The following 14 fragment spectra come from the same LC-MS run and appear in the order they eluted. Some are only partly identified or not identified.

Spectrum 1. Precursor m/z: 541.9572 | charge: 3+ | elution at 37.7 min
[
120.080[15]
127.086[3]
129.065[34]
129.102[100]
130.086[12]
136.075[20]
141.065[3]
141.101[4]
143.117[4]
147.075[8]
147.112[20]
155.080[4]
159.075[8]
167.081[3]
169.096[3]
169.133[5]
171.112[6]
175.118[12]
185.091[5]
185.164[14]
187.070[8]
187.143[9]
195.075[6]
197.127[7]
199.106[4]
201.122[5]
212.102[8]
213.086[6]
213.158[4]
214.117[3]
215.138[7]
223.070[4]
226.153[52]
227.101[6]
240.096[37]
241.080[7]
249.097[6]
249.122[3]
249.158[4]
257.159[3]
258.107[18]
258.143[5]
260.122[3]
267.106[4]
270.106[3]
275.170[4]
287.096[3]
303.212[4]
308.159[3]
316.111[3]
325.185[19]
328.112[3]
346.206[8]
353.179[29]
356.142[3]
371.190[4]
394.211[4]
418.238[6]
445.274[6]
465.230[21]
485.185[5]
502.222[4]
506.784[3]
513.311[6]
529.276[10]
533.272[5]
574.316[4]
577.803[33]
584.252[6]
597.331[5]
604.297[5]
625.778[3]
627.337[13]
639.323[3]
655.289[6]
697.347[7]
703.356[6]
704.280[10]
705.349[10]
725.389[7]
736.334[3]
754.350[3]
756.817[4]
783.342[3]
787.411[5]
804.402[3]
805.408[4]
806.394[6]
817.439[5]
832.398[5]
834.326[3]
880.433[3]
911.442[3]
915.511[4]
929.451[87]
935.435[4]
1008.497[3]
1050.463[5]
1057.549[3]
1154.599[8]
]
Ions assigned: none
Hits: not identified

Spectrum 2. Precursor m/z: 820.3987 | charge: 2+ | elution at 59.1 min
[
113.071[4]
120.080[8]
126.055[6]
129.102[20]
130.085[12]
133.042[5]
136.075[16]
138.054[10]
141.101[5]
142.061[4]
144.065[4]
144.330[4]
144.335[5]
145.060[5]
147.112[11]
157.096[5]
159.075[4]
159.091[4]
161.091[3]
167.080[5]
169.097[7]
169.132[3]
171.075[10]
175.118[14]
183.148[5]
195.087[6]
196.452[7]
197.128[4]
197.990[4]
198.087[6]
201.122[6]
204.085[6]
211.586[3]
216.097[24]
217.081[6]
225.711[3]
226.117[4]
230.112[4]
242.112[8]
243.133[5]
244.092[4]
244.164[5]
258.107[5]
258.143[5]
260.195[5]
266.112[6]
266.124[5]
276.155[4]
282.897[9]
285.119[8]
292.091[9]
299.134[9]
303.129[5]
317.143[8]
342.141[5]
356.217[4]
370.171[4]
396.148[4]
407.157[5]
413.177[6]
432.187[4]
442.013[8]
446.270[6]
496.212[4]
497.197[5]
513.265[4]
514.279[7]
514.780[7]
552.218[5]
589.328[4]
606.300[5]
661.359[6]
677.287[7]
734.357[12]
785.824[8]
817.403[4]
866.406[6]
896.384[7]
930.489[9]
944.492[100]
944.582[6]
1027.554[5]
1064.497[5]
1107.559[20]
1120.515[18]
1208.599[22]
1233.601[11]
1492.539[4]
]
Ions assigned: none
Hits: no peptide assigned

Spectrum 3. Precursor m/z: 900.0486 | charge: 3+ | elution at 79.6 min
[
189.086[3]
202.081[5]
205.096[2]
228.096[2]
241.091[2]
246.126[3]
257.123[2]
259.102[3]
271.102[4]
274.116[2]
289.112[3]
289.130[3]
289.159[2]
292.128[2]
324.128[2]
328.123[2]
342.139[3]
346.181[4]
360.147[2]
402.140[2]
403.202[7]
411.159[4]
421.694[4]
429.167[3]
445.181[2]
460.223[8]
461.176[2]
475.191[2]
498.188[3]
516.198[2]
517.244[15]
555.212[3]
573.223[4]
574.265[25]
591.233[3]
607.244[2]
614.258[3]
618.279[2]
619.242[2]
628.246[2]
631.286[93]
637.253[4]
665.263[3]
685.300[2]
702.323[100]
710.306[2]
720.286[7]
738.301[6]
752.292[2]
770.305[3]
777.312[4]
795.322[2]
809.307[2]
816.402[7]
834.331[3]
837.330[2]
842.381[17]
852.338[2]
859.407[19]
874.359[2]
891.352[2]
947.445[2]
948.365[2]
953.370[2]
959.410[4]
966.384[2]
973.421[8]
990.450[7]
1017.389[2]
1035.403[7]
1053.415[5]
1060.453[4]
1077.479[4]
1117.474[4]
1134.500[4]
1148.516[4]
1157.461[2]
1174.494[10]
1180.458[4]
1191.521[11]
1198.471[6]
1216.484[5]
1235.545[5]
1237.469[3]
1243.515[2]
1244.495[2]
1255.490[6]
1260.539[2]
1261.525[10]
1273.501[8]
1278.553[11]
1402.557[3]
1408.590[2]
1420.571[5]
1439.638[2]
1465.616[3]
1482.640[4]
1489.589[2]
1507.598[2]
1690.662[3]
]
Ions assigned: none
Hits: none found

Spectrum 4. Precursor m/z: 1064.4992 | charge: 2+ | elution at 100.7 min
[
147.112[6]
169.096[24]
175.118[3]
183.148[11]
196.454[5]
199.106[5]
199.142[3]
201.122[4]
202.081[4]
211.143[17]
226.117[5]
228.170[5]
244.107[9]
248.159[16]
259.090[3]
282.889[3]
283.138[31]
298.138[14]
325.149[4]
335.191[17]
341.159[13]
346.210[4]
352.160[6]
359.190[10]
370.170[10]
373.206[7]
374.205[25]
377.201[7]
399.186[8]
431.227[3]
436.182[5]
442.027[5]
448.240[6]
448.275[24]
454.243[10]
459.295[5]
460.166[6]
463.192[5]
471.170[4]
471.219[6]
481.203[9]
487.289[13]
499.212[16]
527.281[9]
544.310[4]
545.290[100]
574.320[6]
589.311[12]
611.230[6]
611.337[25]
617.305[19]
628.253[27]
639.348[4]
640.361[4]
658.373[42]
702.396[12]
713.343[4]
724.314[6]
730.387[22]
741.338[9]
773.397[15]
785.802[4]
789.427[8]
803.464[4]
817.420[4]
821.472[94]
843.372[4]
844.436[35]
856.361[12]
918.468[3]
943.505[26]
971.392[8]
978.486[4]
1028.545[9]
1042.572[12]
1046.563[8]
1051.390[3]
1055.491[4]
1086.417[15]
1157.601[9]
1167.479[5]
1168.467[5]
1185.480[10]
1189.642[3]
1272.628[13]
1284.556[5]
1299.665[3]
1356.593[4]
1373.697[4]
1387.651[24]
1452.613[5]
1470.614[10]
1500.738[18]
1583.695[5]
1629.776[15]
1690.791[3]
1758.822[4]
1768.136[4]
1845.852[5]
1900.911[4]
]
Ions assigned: {"y1": 147.112, "b2": 169.096, "LP-CO internal": 183.148, "VV internal": 199.142, "NS internal": 202.081, "LP internal": 211.143, "y2": 248.159, "EE internal": 259.090, "b3": 283.138, "PAE internal": 298.138, "b4-H2O": 352.160, "y3-H2O": 359.190, "b4": 370.170, "y3": 377.201, "PAET internal": 399.186, "y4": 448.240, "NSEE internal": 460.166, "a5": 471.219, "b5-H2O": 481.203, "b5": 499.212, "y5-H2O": 527.281, "y5": 545.290, "b6-NH3": 611.230, "b6": 628.253, "y6-H2O": 640.361, "y6": 658.373, "a7": 713.343, "b7-NH3": 724.314, "b7": 741.338, "y7": 773.397, "y8": 844.436, "b8": 856.361, "y9": 943.505, "b9": 971.392, "y10": 1042.572, "p-H2O++": 1055.491, "b10": 1086.417, "y11": 1157.601, "b11-H2O": 1167.479, "b11-NH3": 1168.467, "b11": 1185.480, "y12": 1272.628, "b12": 1284.556, "y13": 1387.651, "b14-H2O": 1452.613, "b14": 1470.614, "y14": 1500.738, "b15": 1583.695, "y15": 1629.776, "y16": 1758.822, "y17": 1845.852}
Hits:
1. PANSEELDDDVVADLPAETK 0.90

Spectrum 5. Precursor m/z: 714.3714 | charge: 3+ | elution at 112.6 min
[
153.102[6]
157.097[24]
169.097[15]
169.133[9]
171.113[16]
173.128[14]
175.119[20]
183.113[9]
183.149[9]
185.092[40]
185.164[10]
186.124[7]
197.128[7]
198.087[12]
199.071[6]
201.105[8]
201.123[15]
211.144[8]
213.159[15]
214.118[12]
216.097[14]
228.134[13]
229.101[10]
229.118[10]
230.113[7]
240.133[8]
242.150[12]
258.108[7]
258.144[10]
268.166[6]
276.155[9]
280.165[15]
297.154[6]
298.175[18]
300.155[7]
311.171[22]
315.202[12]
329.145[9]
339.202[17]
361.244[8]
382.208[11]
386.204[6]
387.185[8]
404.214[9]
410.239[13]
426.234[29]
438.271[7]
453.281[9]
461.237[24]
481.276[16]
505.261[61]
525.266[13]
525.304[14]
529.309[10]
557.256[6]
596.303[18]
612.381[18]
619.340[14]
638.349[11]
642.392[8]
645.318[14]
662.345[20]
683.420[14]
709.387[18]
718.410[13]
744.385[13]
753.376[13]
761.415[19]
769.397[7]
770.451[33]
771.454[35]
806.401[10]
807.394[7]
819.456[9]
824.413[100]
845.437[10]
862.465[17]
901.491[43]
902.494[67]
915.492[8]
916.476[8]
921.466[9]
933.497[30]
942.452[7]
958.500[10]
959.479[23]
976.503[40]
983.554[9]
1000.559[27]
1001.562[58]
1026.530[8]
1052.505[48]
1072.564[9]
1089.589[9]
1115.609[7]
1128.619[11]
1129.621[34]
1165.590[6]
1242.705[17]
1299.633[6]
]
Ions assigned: none
Hits: no peptide assigned

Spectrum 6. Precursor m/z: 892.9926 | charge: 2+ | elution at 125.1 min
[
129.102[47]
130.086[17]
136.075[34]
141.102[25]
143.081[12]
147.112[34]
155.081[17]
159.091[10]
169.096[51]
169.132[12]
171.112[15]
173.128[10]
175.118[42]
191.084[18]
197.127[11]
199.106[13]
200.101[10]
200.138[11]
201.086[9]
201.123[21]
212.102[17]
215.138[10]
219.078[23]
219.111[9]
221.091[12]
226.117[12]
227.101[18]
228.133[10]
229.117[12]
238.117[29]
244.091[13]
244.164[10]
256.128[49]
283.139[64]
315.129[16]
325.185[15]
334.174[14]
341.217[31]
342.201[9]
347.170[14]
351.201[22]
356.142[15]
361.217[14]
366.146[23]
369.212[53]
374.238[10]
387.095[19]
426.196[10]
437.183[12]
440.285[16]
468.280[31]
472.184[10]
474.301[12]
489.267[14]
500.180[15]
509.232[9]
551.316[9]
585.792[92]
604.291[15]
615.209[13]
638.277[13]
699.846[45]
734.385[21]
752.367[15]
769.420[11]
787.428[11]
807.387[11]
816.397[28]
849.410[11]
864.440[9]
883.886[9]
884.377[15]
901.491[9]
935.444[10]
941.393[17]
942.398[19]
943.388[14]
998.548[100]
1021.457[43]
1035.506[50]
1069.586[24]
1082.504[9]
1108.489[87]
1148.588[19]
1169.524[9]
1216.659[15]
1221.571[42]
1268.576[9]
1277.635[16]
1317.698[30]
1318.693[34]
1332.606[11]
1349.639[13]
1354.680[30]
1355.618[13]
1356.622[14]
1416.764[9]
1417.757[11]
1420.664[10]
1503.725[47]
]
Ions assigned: none
Hits: no peptide assigned

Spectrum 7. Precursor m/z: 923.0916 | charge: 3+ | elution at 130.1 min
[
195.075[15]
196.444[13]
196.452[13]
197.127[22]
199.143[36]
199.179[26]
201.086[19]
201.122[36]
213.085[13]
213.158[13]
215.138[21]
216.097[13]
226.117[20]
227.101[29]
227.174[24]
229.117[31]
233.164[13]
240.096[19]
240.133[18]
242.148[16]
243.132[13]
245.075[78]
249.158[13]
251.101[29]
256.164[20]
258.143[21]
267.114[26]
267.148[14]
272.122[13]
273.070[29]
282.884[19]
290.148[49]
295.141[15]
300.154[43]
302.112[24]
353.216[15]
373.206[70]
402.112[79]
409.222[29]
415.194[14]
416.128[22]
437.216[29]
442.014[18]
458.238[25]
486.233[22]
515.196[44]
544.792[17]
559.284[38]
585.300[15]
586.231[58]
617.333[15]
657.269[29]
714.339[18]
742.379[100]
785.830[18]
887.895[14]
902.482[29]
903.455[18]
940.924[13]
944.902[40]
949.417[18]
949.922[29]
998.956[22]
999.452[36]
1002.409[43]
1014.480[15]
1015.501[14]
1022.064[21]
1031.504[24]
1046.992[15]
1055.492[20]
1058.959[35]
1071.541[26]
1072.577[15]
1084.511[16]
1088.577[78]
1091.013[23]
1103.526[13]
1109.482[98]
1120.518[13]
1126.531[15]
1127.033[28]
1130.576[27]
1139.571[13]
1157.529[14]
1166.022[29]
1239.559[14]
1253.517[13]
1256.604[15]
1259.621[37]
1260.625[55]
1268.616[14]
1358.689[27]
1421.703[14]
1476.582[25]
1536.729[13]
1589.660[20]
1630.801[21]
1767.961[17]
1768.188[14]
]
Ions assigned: {"b3": 290.148, "a4": 409.222, "b4": 437.216, "y7": 742.379, "y17++": 944.902, "y18++": 1002.409, "y19++": 1058.959, "y20++": 1109.482, "y21++": 1166.022, "b23++": 1239.559}
Hits:
1. AAFFITLDDEEQGMRGEDPAGNLDR 0.90

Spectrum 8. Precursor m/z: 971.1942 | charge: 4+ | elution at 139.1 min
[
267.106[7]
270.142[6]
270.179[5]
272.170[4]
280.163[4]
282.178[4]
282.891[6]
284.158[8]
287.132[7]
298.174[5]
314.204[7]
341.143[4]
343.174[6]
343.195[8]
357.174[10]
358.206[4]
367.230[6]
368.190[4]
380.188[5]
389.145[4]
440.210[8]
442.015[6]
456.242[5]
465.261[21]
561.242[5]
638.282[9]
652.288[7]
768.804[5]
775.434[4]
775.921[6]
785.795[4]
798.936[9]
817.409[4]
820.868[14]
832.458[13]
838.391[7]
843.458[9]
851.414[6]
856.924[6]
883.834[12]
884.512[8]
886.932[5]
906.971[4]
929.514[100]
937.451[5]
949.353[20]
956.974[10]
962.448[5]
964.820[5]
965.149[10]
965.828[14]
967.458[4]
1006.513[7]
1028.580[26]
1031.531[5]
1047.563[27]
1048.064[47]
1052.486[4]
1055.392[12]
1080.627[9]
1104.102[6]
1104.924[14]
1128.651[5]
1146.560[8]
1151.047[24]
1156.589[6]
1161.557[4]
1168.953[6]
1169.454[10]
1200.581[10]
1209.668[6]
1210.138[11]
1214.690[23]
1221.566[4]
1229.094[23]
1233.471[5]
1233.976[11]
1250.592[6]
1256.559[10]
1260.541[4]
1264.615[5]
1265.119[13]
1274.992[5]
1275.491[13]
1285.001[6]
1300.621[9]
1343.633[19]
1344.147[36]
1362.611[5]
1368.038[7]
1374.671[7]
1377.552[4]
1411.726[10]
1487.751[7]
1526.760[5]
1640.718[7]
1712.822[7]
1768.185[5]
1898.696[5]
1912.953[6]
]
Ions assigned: none
Hits: unidentified

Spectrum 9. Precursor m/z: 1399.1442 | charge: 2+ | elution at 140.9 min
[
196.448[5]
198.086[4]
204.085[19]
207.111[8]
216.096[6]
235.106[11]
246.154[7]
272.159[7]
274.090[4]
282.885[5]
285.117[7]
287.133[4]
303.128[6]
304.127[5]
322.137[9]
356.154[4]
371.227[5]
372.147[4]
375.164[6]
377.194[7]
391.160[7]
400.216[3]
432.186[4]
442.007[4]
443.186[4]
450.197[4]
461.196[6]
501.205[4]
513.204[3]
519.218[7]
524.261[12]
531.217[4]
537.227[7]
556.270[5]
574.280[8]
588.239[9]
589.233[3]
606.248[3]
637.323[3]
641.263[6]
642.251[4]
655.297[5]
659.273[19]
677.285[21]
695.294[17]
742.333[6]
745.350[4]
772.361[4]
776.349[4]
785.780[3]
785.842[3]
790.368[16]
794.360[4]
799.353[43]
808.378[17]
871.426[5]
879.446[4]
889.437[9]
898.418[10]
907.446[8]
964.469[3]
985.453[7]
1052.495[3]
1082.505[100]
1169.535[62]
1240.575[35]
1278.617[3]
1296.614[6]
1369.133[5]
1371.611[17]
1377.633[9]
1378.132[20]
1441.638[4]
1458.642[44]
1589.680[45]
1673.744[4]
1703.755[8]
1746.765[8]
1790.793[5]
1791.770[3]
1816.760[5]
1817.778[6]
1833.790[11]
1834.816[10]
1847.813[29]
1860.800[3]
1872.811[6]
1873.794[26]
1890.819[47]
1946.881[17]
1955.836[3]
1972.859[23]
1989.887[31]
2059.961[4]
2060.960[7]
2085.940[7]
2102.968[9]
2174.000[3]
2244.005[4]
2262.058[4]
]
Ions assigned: none
Hits: no confident match

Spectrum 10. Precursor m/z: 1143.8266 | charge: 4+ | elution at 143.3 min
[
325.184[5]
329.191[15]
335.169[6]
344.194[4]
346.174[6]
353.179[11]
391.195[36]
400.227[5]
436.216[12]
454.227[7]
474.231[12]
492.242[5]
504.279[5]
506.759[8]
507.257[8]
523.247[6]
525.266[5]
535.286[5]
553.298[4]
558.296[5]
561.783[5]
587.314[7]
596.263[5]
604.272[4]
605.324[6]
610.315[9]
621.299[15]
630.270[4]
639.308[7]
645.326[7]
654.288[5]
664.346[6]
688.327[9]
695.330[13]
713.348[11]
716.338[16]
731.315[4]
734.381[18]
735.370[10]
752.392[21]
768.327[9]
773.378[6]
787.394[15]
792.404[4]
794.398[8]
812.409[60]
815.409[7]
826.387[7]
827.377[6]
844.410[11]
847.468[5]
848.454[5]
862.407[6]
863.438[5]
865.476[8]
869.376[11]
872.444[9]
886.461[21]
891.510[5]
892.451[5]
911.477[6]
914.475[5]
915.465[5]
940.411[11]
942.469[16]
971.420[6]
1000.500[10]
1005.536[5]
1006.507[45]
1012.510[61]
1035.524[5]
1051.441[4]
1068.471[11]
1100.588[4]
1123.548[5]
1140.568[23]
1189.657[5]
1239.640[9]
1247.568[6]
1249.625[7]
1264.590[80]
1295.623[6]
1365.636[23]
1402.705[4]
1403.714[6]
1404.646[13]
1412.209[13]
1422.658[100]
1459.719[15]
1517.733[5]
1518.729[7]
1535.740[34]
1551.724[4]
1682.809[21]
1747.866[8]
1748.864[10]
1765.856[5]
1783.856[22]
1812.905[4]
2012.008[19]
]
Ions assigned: none
Hits: none found

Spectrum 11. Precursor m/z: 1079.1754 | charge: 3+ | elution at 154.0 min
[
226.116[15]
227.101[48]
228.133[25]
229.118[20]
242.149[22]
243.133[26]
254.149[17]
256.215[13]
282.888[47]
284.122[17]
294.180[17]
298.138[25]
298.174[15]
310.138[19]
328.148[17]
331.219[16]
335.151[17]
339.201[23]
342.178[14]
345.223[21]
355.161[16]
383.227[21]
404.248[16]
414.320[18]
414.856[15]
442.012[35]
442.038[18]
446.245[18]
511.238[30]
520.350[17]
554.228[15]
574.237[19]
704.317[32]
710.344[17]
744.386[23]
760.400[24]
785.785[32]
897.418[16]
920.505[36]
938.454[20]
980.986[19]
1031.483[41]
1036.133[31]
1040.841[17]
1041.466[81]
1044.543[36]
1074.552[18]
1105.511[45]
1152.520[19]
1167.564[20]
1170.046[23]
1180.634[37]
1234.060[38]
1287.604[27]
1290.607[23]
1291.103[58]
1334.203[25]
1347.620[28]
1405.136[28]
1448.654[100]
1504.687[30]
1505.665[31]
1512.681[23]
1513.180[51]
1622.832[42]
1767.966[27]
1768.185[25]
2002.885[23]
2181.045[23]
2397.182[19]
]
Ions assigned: none
Hits: none found

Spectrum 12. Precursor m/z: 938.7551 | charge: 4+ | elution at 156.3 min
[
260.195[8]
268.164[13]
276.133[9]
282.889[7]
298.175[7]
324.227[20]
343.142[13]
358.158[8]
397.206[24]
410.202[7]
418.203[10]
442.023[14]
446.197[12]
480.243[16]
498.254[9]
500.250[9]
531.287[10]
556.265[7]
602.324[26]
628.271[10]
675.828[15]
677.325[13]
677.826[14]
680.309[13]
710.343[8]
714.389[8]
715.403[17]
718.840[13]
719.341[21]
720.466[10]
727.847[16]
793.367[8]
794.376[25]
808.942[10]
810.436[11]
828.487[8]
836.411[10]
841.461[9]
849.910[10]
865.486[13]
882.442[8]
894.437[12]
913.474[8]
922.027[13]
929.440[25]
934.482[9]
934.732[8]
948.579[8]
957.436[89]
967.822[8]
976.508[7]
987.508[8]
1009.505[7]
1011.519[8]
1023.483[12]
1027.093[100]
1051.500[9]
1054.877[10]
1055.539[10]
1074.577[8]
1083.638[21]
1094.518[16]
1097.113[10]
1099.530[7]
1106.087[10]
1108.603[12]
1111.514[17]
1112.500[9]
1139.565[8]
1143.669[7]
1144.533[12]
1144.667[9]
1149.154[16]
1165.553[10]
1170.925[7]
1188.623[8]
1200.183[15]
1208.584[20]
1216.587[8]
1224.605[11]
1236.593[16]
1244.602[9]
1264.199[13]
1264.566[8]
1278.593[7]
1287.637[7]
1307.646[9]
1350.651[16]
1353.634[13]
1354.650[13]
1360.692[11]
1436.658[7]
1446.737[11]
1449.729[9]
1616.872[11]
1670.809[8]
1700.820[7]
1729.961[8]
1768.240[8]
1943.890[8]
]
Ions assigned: none
Hits: none found

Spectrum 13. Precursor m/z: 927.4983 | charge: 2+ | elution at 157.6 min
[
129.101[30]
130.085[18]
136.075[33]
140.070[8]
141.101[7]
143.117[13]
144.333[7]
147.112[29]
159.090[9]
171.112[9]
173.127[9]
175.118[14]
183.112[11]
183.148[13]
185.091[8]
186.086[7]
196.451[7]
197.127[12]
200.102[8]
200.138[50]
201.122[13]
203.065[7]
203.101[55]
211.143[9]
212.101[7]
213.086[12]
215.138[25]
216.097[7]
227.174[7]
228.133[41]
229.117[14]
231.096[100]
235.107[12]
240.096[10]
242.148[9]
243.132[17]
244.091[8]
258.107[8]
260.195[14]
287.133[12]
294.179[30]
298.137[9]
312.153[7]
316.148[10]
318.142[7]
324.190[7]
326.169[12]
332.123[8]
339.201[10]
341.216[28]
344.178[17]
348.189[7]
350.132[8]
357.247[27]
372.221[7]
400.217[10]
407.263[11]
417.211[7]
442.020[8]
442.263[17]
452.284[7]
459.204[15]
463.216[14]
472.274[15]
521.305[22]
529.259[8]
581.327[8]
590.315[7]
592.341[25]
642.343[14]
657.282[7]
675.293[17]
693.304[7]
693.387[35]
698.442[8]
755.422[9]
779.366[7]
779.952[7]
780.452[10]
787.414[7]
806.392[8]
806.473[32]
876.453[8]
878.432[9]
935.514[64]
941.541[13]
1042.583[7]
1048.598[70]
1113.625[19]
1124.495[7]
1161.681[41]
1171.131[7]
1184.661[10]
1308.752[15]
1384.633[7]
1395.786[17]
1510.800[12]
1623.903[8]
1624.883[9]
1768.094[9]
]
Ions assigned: {"y1": 175.118, "a2": 203.101, "b2-H2O": 213.086, "b2": 231.096, "b3-H2O": 326.169, "b3": 344.178, "b4": 459.204, "y4": 529.259, "y12": 1395.786, "y13": 1510.800, "y14": 1623.903}
Hits:
1. TELDRLLASIGRC[Carbamidomethyl]PPR 0.35

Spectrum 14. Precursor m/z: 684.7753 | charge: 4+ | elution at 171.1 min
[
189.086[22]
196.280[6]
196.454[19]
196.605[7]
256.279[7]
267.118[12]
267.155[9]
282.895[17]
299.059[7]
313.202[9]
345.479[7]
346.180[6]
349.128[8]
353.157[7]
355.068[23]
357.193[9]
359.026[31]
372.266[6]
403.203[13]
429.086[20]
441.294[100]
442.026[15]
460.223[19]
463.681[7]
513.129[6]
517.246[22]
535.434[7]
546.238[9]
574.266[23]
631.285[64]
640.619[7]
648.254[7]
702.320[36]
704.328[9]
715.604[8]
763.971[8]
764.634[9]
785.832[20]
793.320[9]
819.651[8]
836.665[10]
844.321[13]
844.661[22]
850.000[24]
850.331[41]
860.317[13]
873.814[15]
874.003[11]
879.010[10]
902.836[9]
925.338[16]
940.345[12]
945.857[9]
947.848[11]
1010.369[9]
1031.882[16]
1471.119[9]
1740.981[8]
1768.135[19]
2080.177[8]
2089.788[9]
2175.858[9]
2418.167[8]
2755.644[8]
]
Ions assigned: none
Hits: unassigned

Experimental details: Taxonomy: Sparus aurata. Recorded for this sample: material: skin mucus; treatment: hypoxia. Enzyme: trypsin. Data were collected on Q Exactive.